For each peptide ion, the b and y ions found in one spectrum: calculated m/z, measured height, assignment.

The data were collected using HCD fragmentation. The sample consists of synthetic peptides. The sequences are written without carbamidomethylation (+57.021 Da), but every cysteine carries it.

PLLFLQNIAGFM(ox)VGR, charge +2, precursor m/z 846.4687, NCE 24
175.119/6 y1
211.144/67 b2
232.140/24 y2
324.228/71 b3
331.209/12 y3
471.297/58 b4
478.244/18 y4
554.782/2 y10++
584.381/39 b5
611.324/3 y11++
625.313/11 y5
682.334/64 y6
684.858/4 y12++
712.439/32 b6
741.400/15 y13++
753.371/100 y7
797.942/2 y14++
826.482/18 b7
866.455/30 y8
939.566/32 b8
980.498/52 y9
1010.603/17 b9
1067.625/4 b10
1108.557/65 y10
1214.693/4 b11
1221.641/38 y11
1361.729/3 b12
1368.709/36 y12
1460.797/4 b13
1481.793/13 y13
1517.818/2 b14
1594.877/2 y14

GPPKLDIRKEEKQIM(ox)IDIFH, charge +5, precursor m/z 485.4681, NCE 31
155.081/26 b2
156.077/100 y1
252.134/2 b3
303.145/26 y2
380.229/2 b4
396.191/1 y6++
416.229/14 y3
452.733/2 y7++
493.313/1 b5
507.291/3 b13+++
531.256/23 y4
544.986/4 b14+++
593.998/4 b15+++
605.998/32 y14+++
608.340/24 b6
644.340/17 y5
645.332/6 y10++
670.035/2 b17+++
682.035/19 y16+++
724.733/10 y17+++
791.376/3 y6
904.460/2 y7

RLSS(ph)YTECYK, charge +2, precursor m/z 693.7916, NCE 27
147.113/100 y1
270.192/53 b2
310.176/91 y2
357.224/22 b3
470.207/99 y3
599.249/18 y4
700.297/34 y5
788.334/16 b6
863.360/61 y6
917.376/47 b7
1077.407/65 b8
1240.470/54 b9

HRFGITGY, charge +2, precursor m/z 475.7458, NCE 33
182.081/100 y1
239.103/49 y2
249.632/9 b4++
294.167/21 b2
306.174/18 b5++
340.150/15 y3
356.698/17 b6++
385.209/25 b7++
441.236/3 b3
498.257/31 b4
611.341/53 b5
712.389/13 b6
769.410/30 b7
813.425/16 y7

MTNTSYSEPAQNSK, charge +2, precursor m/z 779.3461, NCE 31
147.113/4 y1
233.095/17 b2
234.145/6 y2
347.138/7 b3
348.188/16 y3
448.186/13 b4
476.246/9 y4
535.218/4 b5
547.283/6 y5
644.336/100 y6
698.281/2 b6
773.379/17 y7
785.313/2 b7
860.411/58 y8
1023.474/46 y9
1110.506/41 y10
1211.554/13 y11
1325.597/8 y12
1426.645/2 y13

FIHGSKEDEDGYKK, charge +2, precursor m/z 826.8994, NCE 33
147.113/11 y1
261.160/3 b2
275.208/20 y2
398.219/49 b3
438.271/3 y3
455.240/8 b4
495.293/28 y4
542.272/5 b5
610.320/8 y5
628.294/7 y11++
670.367/3 b6
689.799/3 b12++
696.823/100 y12++
739.362/8 y6
753.365/7 y13++
753.847/14 b13++
854.389/5 y7
914.437/7 b8
983.432/7 y8
1043.479/5 b9
1111.527/7 y9
1158.506/11 b10
1198.559/12 y10
1215.528/4 b11
1255.580/38 y11
1378.591/12 b12
1392.639/9 y12

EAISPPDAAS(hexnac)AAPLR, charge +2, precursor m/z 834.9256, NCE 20
201.087/5 b2
314.171/10 b3
385.256/8 y3
401.203/21 b4
456.293/2 y4
498.256/3 b5
634.828/100 y11++
678.344/33 y12++
734.886/6 y13++
781.373/2 b8
817.441/2 y6
852.410/2 b9
888.479/2 y7
959.516/1 y8
1171.595/5 y10
1268.648/26 y11
1284.595/1 b12
1355.680/9 y12

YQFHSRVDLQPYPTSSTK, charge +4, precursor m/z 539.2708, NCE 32
147.113/2 y1
248.160/3 y2
292.129/11 b2
310.666/9 y6++
335.193/4 y3
345.167/2 b8+++
410.198/1 b6++
422.225/9 y4
425.547/6 b10+++
439.198/2 b3
440.724/2 y8++
517.246/23 b8++
523.272/9 y5
573.788/28 b9++
576.257/1 b4
620.325/100 y6
637.817/92 b10++
686.344/5 b11++
783.388/2 y7
880.441/5 y8
1033.485/3 b8
1146.569/5 b9
1274.628/2 b10

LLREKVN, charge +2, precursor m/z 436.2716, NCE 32
133.061/62 y1
227.175/4 b2
232.129/8 y2
320.711/11 b5++
370.245/59 b6++
379.730/6 y6++
383.277/9 b3
512.319/12 b4
640.414/100 b5
645.368/12 y5
739.482/24 b6
758.452/11 y6

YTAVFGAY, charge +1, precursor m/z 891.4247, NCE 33
182.081/36 y1
253.118/52 y2
265.118/52 b2
310.140/18 y3
336.155/100 b3
435.224/36 b4
457.208/27 y4
639.314/9 b6
710.351/6 b7

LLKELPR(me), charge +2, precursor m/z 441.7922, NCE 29
189.135/5 y1
227.175/11 b2
286.187/13 y2
328.708/76 y5++
355.270/1 b3
385.250/32 y6++
399.271/30 y3
484.313/5 b4
528.314/90 y4
597.397/1 b5
656.409/100 y5
769.493/13 y6

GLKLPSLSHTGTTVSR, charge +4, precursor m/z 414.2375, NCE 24
171.113/12 b2
175.119/10 y1
181.113/7 y3++
231.637/7 y4++
255.176/5 b5++
262.151/100 y2
298.692/3 b6++
299.208/8 b3
353.524/2 y10+++
355.234/2 b7++
361.219/64 y3
398.228/2 b12+++
412.292/58 b4
429.725/9 y8++
462.267/19 y4
473.241/23 y9++
495.279/23 y14+++
509.345/3 b5
517.803/2 b10++
529.783/30 y10++
546.314/9 b11++
563.315/7 y5
573.299/31 y11++
596.377/15 b6
596.838/17 b12++
620.336/11 y6
621.826/25 y12++
647.362/18 b13++
721.384/12 y7

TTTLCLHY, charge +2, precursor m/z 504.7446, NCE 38
182.081/74 y1
203.103/24 b2
319.140/100 y2
353.173/3 y5++
414.208/2 b7++
432.224/17 y3
592.255/31 y4
690.349/1 b6
705.339/20 y5
806.387/17 y6
907.434/3 y7

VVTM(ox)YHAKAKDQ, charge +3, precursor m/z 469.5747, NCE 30
147.076/6 y1
199.144/16 b2
262.103/5 y2
390.198/5 y3
399.217/3 y7++
461.235/4 y4
480.749/9 y8++
554.266/8 y9++
589.330/5 y5
604.790/100 y10++
610.291/3 b5
654.324/32 y11++
660.367/7 y6
797.426/6 y7
960.490/4 y8